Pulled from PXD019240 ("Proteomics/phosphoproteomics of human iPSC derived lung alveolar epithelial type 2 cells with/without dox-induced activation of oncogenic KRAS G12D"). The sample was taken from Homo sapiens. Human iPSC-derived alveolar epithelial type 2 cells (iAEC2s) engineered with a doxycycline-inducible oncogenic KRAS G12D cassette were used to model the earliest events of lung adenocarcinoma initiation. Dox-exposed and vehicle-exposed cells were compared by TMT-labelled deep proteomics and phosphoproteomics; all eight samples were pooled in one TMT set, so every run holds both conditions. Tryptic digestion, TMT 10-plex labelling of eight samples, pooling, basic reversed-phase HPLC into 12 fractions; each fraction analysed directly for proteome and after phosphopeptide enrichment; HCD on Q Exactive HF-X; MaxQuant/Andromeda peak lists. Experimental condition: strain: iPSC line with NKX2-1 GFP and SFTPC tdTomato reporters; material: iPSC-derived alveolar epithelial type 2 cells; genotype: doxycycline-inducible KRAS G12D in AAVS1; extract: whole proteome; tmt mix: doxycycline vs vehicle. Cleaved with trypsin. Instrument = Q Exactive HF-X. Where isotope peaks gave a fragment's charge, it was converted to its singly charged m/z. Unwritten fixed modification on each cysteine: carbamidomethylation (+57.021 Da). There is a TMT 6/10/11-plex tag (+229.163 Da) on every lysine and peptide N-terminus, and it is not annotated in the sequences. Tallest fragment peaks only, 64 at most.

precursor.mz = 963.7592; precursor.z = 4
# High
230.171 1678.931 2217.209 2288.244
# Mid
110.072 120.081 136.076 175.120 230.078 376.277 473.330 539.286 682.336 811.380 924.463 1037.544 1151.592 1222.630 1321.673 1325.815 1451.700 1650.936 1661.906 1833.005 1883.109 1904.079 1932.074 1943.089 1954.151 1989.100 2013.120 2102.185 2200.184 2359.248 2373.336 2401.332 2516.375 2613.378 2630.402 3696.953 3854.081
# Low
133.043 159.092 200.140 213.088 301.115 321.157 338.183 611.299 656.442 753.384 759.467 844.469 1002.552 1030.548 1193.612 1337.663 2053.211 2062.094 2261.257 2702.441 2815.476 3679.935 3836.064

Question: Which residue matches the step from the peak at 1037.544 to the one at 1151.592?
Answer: The gap equals 114.048 and corresponds to asparagine (N), which has a residue mass of 114.043.

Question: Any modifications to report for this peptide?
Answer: No modification to report.

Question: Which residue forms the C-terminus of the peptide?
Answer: Arginine, symbol R.

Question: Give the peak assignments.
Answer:
175.120 → y1 +R
338.183 → y2 +Y
611.299 → y4 +CI
682.336 → y5 +A
811.380 → y6 +E
924.463 → y7 +L
1037.544 → y8 +L
1151.592 → y9 +N
1222.630 → y10 +A
1337.663 → y11 +D
1451.700 → y12 +N
844.469 → b5
1030.548 → b6 +W
1193.612 → b7 +Y
1321.673 → b8 +Q
1678.931 → b9 +K
1833.005 → b11 +PG
1932.074 → b12 +V
1989.100 → b13 +G
2102.185 → b14 +L
2217.209 → b15 +D
2288.244 → b16 +A
2401.332 → b17 +I
2630.402 → b19 +ND
2815.476 → b21 +AN
321.157 → y2-NH3
1661.906 → b9-NH3
2200.184 → b15-NH3
2613.378 → b19-NH3
1002.552 → a6
1650.936 → a9
1904.079 → a12
2373.336 → a17
230.078 → internal ND
301.115 → internal NDA
539.286 → internal PGVGLD
133.043 → immonium C(cam)
136.076 → immonium Y
159.092 → immonium W
230.171 → cleaved tag

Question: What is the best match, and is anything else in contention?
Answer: RGQICWYQKPGVGLDAINDANLLEACIYR (0.99)

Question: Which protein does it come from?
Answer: Farnesyl pyrophosphate synthase (FDPS, P14324), residues 179 to 207.

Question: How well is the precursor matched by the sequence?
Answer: Since the calculated m/z is 963.7577, the error works out to +1.6 ppm.

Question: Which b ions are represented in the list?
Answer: b5, b6, b7, b8, b9, b11, b12, b13, b14, b15, b16, b17, b19 and b21.